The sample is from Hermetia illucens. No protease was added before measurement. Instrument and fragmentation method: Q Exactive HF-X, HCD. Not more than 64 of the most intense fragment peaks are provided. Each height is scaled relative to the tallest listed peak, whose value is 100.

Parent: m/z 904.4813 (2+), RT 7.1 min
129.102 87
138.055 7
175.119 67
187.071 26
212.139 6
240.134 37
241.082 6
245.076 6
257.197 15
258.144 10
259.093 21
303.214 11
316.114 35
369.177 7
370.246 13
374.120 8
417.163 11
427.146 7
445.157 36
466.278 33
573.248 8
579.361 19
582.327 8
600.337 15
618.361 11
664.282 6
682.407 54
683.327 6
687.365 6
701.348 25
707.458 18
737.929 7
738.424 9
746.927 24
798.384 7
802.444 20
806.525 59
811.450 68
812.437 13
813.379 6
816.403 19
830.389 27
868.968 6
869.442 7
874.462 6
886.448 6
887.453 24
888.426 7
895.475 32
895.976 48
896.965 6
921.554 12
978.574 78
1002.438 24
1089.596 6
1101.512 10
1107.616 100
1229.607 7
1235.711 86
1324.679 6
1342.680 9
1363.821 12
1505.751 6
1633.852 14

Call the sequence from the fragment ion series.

The uncharged mass of the precursor at m/z 904.4813 (2+) is 1806.948 Da.

y series, read from the C-terminus, beginning at water plus a proton (19.018):
y1 175.119: +156.101 = R
y2 303.214: +128.095 = K
y3 466.278: +163.064 = Y
y4 579.361: +113.083 = L/I
y5 707.458: +128.097 = K
y6 806.525: +99.067 = V
y7 921.554: +115.029 = D
y8 978.574: +57.020 = G
y9 1107.616: +129.042 = E
y10 1235.711: +128.095 = K
Last y -> MH+ (whole peptide): 572.24 = an unassigned stretch

Series: b; read from: N-terminus; start: a proton (1.007):
b? 187.071: +186.064 = a gap (could be W, or A + D, or E + G, in either order)
b? 316.114: +129.043 = E
b? 445.157: +129.043 = E
b? 573.248: +128.091 = K
b? 701.348: +128.100 = K
b? 830.389: +129.041 = E
b? 1002.438: +172.049 = a gap (could be D + G, in either order)
b? 1101.512: +99.074 = V
b? 1229.607: +128.095 = K
b? 1342.680: +113.073 = L/I
b? 1505.751: +163.071 = Y
b? 1633.852: +128.101 = K
Gap between the last b ion and the whole peptide (MH+, less water): 156.09 = R

Sequence with mass gaps: <gap 186.064>EEKKEGDVKLYKR. Read L as L or I.

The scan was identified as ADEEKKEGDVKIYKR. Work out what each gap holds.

186.064 = AD (calculated 186.064)
The peptide's calculated mass is 1806.948 Da.

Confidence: 0.99
Labelled peaks:
175.119 y1
187.071 b2
240.134 int EK-H2O
241.082 int EE-H2O
245.076 int DE
257.197 int KK
258.144 int EK
259.093 int EE
303.214 y2
316.114 b3
374.120 int DEE
417.163 a4
427.146 b4-H2O
445.157 b4
466.278 y3
573.248 b5
579.361 y4
618.361 y10(2+)
682.407 y11(2+)
701.348 b6
707.458 y5
737.929 y12-H2O(2+)
738.424 y12-H2O(2+) iso1
746.927 y12(2+)
802.444 y13-H2O(2+)
806.525 y6
811.450 y13(2+)
830.389 b7
868.968 y14(2+)
895.475 prec-H2O(2+)
895.976 prec-NH3(2+)
921.554 y7
978.574 y8
1002.438 b9
1089.596 y9-H2O
1101.512 b10
1107.616 y9
1229.607 b11
1235.711 y10
1324.679 b12-H2O
1342.680 b12
1505.751 b13
1633.852 b14